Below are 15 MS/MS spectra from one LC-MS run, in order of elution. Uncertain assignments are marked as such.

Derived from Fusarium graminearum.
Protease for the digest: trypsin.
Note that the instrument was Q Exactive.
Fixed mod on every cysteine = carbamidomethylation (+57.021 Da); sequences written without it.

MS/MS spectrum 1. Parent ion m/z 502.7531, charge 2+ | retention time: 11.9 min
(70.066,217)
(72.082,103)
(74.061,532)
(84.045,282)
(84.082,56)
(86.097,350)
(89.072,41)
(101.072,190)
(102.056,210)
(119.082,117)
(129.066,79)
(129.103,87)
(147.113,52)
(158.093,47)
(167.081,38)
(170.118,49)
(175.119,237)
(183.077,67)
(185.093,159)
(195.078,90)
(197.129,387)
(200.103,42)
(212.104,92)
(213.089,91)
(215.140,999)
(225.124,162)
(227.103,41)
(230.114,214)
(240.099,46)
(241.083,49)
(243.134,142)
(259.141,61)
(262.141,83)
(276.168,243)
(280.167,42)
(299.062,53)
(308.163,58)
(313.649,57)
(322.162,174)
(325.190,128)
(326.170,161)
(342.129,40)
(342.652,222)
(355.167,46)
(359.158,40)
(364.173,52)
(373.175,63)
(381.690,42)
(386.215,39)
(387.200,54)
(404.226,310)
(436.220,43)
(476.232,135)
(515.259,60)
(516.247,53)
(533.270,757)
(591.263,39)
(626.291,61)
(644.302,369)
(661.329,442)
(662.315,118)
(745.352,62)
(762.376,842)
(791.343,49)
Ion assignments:
175.12: y1+
276.17: y2+
404.23: y3+
533.27: y4+
661.33: y5+
762.38: y6+
381.69: y6++
243.13: b2+
158.09: y1-NH3+
259.14: y2-NH3+
386.22: y3-H2O+
387.20: y3-NH3+
515.26: y4-H2O+
516.25: y4-NH3+
644.30: y5-NH3+
322.16: y5-H2O++
745.35: y6-NH3+
373.18: y6-NH3++
225.12: b2-H2O+
326.17: b3-H2O+
102.06: a1+
215.14: a2+
212.10: internal TQ-H2O
230.11: internal TQ
359.16: internal TQE
74.06: immonium T
84.05: immonium E-H2O
86.10: immonium L/I
101.07: immonium Q
Top hit: ELTQEQTR
Chance of being right: 99%
Modified residues: none; Elemental formula: C40H69N13O17; Precursor error: -1.8 ppm; Share of listed intensity explained: 70%; Cleavages seen: 6 of 7

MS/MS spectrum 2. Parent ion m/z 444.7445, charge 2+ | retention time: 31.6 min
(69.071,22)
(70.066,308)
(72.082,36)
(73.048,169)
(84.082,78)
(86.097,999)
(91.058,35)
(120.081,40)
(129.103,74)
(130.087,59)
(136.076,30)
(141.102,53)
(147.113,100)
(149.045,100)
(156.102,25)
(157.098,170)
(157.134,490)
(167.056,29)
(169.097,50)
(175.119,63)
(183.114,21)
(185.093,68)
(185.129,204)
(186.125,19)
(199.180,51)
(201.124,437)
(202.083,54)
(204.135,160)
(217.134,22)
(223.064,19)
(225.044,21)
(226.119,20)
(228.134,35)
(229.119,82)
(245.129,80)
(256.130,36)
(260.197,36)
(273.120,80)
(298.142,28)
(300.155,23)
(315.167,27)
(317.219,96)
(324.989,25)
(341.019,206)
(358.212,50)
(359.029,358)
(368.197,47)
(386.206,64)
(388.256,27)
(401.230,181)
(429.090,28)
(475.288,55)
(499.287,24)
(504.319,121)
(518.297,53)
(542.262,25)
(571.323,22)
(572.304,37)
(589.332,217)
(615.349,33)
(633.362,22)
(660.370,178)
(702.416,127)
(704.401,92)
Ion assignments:
147.11: y1+
260.20: y2+
504.32: y4+
633.36: y5+
704.40: y6+
401.23: y7++
185.09: b2+
256.13: b3+
129.10: y1-H2O+
130.09: y1-NH3+
615.35: y5-H2O+
157.10: a2+
228.13: a3+
298.14: internal PAE
358.21: internal PFI
542.26: internal PAEPF
70.07: immonium P
84.08: immonium K-NH3
86.10: immonium L/I
120.08: immonium F
Top hit: SPAEPFIK
Chance of being right: 90%
Modified residues: none; Elemental formula: C42H65N9O12; Precursor error: -0.9 ppm; Share of listed intensity explained: 39%; Cleavages seen: 6 of 7
Apparently also in the isolation window: ALINSAIGK (2+, m/z 443.77): b2+ 185.13, y2+ 204.14, y3+ 317.22, y4+ 388.26, y5+ 475.29, b5+ 499.29, y6+ 589.33, y7+ 702.42

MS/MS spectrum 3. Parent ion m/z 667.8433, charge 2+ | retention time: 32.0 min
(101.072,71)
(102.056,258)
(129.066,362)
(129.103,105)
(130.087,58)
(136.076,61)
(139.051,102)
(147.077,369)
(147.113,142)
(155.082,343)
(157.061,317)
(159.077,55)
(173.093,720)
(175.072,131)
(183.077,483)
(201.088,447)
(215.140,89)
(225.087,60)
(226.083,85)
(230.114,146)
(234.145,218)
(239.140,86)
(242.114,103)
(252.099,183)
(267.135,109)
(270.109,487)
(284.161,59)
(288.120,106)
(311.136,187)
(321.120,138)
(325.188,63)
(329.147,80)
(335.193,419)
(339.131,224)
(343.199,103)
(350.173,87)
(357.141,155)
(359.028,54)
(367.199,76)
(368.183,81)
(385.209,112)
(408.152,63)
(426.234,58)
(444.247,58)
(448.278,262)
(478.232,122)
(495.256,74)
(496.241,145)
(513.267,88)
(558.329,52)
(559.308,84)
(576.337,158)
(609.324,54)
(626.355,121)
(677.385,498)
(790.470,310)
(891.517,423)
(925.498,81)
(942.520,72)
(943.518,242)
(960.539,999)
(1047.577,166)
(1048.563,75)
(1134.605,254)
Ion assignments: nothing assigned
Top hit: no reliable match

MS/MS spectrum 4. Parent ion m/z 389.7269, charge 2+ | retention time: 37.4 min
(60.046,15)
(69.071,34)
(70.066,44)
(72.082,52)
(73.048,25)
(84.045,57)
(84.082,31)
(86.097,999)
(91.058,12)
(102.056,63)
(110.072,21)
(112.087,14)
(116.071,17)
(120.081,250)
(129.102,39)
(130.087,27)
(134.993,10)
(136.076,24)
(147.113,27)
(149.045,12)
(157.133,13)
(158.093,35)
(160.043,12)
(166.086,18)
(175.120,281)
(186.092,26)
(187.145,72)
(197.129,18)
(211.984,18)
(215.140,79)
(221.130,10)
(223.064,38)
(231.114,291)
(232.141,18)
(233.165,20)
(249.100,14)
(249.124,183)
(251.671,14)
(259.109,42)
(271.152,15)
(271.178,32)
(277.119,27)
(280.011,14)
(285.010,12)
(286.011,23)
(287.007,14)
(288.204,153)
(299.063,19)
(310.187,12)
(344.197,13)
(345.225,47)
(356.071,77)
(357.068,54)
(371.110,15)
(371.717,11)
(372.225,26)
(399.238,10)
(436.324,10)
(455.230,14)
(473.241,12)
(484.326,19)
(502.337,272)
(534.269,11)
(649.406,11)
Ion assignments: nothing assigned
Top hit: no reliable match

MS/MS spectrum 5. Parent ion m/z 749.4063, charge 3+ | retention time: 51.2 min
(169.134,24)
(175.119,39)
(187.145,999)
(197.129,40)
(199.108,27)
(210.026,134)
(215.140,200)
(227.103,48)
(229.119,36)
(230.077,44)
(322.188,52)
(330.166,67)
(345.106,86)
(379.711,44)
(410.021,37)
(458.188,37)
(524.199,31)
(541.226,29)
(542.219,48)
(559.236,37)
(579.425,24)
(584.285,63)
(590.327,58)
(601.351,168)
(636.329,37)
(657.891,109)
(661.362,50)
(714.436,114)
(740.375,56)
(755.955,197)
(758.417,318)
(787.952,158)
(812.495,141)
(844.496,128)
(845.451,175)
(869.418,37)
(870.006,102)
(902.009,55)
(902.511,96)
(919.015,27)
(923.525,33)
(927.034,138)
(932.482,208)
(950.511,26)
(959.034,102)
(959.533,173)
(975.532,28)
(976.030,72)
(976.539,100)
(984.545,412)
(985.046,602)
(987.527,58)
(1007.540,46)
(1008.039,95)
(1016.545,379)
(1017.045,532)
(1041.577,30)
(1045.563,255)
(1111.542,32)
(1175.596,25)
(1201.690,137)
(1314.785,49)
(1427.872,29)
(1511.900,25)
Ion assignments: nothing assigned
Top hit: unidentified

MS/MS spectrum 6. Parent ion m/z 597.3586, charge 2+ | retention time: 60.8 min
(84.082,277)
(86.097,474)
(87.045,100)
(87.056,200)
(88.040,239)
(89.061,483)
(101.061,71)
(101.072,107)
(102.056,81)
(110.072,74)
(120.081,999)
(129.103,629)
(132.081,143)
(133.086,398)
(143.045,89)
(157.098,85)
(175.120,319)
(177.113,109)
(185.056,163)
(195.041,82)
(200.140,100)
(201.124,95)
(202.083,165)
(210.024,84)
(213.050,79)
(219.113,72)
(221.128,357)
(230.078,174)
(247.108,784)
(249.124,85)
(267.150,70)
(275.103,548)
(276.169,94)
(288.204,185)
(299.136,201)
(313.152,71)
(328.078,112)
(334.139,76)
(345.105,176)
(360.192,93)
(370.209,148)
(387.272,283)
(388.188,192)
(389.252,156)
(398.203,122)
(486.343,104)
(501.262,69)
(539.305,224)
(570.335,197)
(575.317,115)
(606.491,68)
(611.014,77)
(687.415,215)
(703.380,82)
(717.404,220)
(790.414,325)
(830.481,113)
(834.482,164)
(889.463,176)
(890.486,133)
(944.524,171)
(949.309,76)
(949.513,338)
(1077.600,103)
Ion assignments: nothing assigned
Top hit: no reliable match
Part of the spectrum fits: DNDAFFKDFSNVVLR (3+, m/z 596.30): y1+ 175.12, b2+ 230.08, y2+ 288.20, b3+ 345.11, y3+ 387.27, y4+ 486.34, y6+ 687.42, y7+ 834.48, y8+ 949.51, y9+ 1077.60

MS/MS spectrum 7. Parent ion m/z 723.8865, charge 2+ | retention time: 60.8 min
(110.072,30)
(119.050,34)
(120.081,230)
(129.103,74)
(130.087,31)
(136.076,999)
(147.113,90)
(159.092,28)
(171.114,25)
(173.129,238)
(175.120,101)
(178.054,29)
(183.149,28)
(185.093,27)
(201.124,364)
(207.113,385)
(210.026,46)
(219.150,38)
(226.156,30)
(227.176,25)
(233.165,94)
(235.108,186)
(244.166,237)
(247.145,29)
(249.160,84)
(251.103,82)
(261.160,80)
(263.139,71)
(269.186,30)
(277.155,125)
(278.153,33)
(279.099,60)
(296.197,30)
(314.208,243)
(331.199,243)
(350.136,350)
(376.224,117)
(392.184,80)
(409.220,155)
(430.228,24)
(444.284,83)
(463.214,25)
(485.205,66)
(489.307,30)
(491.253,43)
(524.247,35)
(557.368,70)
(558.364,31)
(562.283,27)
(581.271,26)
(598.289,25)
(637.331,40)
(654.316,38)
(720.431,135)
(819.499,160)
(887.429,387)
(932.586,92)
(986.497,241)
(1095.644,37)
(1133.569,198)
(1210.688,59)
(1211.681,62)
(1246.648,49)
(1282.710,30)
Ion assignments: nothing assigned
Top hit: not identified

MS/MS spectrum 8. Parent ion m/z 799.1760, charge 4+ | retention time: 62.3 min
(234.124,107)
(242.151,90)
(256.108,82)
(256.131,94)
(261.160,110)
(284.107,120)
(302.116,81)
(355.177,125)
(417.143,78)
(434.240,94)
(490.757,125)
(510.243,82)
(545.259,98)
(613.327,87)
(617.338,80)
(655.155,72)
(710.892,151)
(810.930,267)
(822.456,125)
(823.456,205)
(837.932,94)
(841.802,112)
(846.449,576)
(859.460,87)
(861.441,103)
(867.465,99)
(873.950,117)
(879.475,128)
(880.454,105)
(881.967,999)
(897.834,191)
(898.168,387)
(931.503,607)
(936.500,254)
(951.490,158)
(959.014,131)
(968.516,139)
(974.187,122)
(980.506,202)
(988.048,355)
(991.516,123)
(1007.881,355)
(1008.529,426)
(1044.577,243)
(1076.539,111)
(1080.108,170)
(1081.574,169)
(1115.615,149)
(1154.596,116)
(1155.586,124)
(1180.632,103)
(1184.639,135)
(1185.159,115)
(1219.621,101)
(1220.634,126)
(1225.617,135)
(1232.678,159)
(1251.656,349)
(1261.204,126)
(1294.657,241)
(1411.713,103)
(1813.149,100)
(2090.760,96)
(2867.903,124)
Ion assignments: nothing assigned
Top hit: none found

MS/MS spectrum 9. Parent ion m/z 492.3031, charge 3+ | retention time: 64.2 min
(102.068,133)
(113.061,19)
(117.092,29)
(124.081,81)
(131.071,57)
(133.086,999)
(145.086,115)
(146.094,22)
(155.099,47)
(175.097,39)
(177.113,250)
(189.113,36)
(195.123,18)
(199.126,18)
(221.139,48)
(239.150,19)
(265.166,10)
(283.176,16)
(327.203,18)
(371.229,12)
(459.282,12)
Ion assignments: nothing assigned
Top hit: unassigned

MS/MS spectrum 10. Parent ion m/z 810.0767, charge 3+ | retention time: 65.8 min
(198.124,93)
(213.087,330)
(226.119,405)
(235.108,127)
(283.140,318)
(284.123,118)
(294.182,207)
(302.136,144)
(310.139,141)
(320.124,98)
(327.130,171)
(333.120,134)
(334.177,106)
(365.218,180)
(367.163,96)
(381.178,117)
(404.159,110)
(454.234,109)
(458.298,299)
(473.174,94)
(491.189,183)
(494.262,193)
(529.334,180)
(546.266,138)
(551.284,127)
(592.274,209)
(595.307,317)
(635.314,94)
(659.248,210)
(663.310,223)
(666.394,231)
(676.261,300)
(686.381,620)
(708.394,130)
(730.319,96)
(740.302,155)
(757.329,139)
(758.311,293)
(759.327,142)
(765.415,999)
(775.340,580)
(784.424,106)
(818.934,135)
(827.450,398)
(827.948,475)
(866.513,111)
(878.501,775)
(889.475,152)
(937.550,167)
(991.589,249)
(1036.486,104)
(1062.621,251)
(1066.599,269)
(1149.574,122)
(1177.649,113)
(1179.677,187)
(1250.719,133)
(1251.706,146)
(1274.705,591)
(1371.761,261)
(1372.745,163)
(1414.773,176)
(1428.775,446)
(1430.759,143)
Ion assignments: nothing assigned
Top hit: no confident match

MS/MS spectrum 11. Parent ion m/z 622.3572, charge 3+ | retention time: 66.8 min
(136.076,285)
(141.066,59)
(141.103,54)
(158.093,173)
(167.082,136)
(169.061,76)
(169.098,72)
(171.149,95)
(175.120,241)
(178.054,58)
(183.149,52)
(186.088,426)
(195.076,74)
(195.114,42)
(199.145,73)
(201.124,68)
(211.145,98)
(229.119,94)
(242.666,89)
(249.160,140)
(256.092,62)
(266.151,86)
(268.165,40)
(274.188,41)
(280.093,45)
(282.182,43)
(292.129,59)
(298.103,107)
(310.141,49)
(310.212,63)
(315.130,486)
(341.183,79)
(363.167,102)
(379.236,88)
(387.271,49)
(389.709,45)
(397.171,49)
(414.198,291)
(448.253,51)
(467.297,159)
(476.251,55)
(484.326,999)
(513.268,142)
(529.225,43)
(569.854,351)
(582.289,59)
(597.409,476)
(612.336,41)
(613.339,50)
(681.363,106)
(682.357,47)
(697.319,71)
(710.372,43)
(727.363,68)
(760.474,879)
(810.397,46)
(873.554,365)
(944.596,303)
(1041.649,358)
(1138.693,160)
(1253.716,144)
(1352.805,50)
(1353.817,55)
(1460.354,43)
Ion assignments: nothing assigned
Top hit: none found

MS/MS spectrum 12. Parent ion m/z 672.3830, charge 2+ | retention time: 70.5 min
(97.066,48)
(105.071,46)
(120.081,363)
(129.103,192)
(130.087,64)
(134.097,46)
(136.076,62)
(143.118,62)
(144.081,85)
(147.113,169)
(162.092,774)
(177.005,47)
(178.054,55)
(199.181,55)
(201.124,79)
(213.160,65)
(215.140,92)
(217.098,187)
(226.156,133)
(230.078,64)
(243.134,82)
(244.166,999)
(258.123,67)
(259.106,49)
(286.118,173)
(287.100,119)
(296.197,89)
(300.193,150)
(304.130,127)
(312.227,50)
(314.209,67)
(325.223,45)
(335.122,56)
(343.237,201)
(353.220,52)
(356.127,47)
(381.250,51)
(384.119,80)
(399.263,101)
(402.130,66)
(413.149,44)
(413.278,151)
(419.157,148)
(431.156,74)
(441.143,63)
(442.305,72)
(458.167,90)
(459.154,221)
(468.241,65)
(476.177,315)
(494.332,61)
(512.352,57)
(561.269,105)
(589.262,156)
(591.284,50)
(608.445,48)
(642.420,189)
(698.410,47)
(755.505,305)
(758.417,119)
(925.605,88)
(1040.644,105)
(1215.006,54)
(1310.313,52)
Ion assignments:
147.11: y1+
244.17: y2+
755.51: y6+
1040.64: y8+
589.26: b5+
129.10: y1-H2O+
130.09: y1-NH3+
226.16: y2-H2O+
561.27: a5+
Top hit: SSEWVRARKPK
Chance of being right: 50%

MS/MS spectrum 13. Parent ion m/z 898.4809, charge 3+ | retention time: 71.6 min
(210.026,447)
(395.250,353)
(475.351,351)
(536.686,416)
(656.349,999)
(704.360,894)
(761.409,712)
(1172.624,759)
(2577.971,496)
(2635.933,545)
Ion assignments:
704.36: y7+
1172.62: y12+
656.35: b6+
Top hit: M(+15.99)PANLLPLQSGIGNVANAIVGGLNESK
Chance of being right: 60%

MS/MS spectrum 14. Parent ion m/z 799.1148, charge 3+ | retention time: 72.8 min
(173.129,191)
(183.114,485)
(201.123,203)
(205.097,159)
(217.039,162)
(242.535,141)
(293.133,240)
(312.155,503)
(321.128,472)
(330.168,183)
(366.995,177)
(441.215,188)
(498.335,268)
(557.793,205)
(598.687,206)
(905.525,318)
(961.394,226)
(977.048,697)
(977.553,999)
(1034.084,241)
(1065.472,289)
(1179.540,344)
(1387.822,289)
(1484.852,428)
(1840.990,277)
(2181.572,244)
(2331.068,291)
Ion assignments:
498.34: y4+
905.53: y7+
1387.82: y11+
1484.85: y12+
977.05: y16++
201.12: b2+
330.17: b3+
183.11: b2-H2O+
312.16: b3-H2O+
173.13: a2+
977.55: y16++ isotope
Top hit: VTEIPFSHPQQLIYMLPLLR
Chance of being right: 90%
Modified residues: none; Elemental formula: C113H179N27O28S; Precursor error: +3.8 ppm; Share of listed intensity explained: 54%; Cleavages seen: 7 of 19

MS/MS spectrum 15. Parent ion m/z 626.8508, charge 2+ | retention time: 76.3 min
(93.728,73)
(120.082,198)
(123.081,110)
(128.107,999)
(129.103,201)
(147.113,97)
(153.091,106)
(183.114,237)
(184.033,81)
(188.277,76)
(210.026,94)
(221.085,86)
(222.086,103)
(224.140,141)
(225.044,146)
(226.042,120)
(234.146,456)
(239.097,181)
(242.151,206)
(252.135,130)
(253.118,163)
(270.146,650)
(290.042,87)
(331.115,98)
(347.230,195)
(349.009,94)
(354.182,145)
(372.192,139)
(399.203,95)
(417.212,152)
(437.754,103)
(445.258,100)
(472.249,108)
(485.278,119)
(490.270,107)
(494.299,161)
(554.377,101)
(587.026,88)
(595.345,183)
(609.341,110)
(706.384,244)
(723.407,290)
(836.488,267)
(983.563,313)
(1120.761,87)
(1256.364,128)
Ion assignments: nothing assigned
Top hit: none found